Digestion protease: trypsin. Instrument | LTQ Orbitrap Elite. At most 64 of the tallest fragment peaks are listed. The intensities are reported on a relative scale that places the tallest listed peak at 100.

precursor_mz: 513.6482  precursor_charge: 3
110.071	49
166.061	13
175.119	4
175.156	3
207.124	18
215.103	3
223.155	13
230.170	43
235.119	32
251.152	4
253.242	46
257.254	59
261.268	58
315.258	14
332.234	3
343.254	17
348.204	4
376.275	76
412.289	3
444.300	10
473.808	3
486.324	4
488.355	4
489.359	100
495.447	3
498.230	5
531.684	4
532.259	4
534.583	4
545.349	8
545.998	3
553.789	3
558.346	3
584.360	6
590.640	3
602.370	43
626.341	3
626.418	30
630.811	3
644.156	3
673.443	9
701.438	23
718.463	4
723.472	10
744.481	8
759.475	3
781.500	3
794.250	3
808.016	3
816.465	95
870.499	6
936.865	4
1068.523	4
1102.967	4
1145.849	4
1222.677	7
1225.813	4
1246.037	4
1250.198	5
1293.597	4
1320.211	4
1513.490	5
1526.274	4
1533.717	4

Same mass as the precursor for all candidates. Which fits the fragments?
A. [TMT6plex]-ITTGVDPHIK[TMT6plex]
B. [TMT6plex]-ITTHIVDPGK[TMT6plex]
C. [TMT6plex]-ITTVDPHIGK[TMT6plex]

The answer is A.

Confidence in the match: 99%
Ion assignments: y2 (489.359), b6 (816.465), y1 (376.275), Imm-H (110.071), cleaved tag (230.170), b4 (602.370), internal PH (235.119), y3 (626.418), b5 (701.438), internal PH-CO (207.124), b1 (343.254), a1 (315.258), internal HI-CO (223.155), b2 (444.300), y4 (723.472), a5 (673.443), b3 (545.349), b4-H2O (584.360), internal PHI (348.204), internal HI (251.152), internal VD (215.103)